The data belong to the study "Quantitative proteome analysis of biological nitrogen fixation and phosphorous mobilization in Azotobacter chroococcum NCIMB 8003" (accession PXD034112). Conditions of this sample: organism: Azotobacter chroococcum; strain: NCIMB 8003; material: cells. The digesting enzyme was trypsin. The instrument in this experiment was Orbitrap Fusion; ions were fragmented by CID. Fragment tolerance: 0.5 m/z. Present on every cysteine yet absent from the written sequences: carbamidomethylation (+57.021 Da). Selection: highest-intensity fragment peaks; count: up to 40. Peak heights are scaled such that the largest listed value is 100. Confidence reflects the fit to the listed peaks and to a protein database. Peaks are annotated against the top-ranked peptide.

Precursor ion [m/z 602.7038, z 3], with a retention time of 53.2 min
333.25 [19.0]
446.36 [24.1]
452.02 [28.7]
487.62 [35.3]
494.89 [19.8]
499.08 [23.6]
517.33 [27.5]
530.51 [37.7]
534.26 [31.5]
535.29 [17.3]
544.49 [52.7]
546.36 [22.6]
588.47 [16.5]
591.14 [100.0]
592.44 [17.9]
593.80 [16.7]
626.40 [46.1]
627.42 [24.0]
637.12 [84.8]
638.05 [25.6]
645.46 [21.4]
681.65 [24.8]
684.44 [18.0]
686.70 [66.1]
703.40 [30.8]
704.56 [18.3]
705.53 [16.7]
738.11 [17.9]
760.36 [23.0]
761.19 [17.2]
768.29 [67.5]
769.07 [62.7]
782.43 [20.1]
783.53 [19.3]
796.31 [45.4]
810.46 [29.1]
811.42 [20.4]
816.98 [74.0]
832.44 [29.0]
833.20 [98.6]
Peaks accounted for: 494.89 [b9-H2O 2+]; 499.08 [y9 2+]; 534.26 [y10 2+]; 591.14 [y11 2+]; 626.40 [b5]; 627.42 [b5 M+1]; 684.44 [y6-NH3]; 782.43 [y7-H2O or a7]; 810.46 [b7]; 816.98 [b15 2+]
ID: IRQLDIAPVVAEAVRR
ID confidence: high
Not ruled out: n/a
Modified residues: none | Precursor error: +14.4 ppm | Explained intensity: 28% | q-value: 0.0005 | Observed mass: 1805.090 Da | Residues the ladder does not order: I1-D5, P8-R15